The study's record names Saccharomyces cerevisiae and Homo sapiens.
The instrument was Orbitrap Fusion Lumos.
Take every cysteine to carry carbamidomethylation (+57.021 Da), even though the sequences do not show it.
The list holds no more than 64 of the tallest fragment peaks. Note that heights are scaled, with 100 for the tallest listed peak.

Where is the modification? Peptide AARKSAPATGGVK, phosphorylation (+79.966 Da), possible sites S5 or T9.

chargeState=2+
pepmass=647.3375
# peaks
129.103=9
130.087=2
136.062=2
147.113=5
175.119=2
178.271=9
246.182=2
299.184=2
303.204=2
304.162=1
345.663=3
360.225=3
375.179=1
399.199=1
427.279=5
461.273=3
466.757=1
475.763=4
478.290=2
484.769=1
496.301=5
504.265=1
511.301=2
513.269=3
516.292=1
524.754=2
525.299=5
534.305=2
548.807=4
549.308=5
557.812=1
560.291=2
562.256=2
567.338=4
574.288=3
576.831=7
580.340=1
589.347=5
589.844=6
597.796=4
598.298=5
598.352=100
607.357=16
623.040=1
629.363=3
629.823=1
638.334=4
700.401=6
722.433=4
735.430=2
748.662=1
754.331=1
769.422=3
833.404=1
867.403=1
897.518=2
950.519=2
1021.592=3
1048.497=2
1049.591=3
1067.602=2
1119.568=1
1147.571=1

The residue carrying it is S5: AARKS(+79.97)APATGGVK. A modification at S5 accounts for y5 at 461.273, y7 at 629.363 and y8 at 700.401, whereas one at T9 does not.

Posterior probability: 99%
Fragment annotation: 147.11 (y1 +K) | 246.18 (y2 +V) | 303.20 (y3 +G) | 360.23 (y4 +G) | 461.27 (y5 +T) | 629.36 (y7 +PA) | 700.40 (y8 +A) | 867.40 (y9 +S(+79.97)) | 299.18 (b3 +AAR) | 427.28 (b4 +K) | 833.40 (b8) | 1048.50 (b11 +TGG) | 524.75 (b11²⁺) | 1147.57 (b12 +V) | 574.29 (b12²⁺) | 129.10 (y1-H2O) | 130.09 (y1-NH3) | 769.42 (y9-H3PO4) | 897.52 (y10-H3PO4) | 496.30 (b5-H3PO4) | 567.34 (b6-H3PO4) | 735.43 (b8-H3PO4) | 950.52 (b11-H3PO4) | 475.76 (b11-H3PO4²⁺) | 1049.59 (b12-H3PO4) | 525.30 (b12-H3PO4²⁺) | 1119.57 (a12) | 598.35 (p-H3PO4²⁺) | 638.33 (p-H2O²⁺)